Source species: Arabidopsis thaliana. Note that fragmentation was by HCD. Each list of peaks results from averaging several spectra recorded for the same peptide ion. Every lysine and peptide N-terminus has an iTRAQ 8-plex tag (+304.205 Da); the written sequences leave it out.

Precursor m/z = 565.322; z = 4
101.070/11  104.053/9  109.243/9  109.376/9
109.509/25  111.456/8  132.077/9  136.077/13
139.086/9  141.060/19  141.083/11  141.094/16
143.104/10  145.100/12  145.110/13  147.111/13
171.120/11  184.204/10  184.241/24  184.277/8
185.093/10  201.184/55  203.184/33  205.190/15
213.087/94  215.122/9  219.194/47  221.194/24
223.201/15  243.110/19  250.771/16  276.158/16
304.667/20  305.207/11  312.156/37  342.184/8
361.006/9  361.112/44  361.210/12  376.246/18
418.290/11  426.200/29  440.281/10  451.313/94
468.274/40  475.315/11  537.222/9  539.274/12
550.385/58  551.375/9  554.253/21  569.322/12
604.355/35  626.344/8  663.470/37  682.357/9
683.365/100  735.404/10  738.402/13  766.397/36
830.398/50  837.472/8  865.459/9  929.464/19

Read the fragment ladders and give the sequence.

With a charge of 4+, the precursor at m/z 565.322 amounts to 2257.259 Da as a neutral molecule.

For the y series, read from the C-terminus and start from water plus a proton (19.018):
y1 451.313: +432.295 = K(+304.21)
y2 550.385: +99.072 = V
y3 663.470: +113.085 = L/I
End of the y ladder to MH+: 1594.80 = a gap, left open

The b-ion series, read from the N-terminus, with a start of 1.007 (one proton):
b1 468.274: +467.267 = Y with the terminal +304.21
b2 569.322: +101.048 = T
b3 626.344: +57.022 = G
b4 683.365: +57.021 = G
b5 830.398: +147.033 = M(+15.99)
b6 929.464: +99.066 = V

Between the cleavages of b 929.464 and y 663.470, by the precursor mass: 666.34 = a gap, left open

These singly charged ions give only part of the sequence: YTGGM[Oxidation]V{666.34}LVK. I and L are not distinguished.

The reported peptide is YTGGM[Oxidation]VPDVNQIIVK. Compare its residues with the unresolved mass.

The gap of 666.34 is PDVNQI, calculated 666.334.
The peptide's calculated mass is 2257.260 Da.

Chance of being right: 0.99
Explained peaks: 101.070 is imm Q, 104.053 is imm M, 136.077 is imm Y, 305.207 is intact tag, 312.156 is int(VPD), 426.200 is int(PDVN), 440.281 is a1, 451.313 is y1, 468.274 is b1, 550.385 is y2, 554.253 is int(PDVNQ), 569.322 is b2, 626.344 is b3, 663.470 is y3, 683.365 is b4, 766.397 is b5-CH4SO, 830.398 is b5, 865.459 is b6-CH4SO, 929.464 is b6